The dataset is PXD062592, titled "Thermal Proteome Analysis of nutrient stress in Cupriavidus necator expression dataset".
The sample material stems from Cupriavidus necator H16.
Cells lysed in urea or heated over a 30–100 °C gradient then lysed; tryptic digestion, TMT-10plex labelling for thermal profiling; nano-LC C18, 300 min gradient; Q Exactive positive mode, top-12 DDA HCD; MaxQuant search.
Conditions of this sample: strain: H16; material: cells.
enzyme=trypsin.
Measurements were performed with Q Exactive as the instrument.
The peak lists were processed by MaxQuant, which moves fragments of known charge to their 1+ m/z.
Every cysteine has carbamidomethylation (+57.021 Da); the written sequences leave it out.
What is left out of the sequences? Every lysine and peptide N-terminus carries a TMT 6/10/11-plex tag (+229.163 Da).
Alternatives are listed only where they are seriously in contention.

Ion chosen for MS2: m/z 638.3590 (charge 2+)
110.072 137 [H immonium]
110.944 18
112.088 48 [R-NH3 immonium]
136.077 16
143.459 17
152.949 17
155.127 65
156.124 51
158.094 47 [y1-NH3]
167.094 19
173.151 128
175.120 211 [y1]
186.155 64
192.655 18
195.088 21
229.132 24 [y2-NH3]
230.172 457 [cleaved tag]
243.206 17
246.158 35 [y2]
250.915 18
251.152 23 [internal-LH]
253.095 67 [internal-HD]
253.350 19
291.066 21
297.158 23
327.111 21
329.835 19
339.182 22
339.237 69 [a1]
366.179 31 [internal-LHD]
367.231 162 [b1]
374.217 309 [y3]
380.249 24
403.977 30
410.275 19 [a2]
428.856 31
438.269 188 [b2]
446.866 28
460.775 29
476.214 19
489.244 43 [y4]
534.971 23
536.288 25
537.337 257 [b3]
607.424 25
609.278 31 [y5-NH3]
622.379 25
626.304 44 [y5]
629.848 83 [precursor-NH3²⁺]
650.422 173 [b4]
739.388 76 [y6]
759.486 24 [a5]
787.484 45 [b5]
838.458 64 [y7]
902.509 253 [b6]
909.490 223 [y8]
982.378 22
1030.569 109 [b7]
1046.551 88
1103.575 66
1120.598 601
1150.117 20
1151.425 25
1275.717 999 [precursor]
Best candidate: HAVLHDQAR
ID confidence: 99%
Formula: C52[13C]4H91N18[15N]O15 | Mass error: -0.9 ppm | Share of listed intensity explained: 72% | Bonds covered: 8 of 8 | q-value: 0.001 | From protein: 2-oxoglutarate dehydrogenase E1 component (odhA, Q59106) | Protein's organism: Cupriavidus necator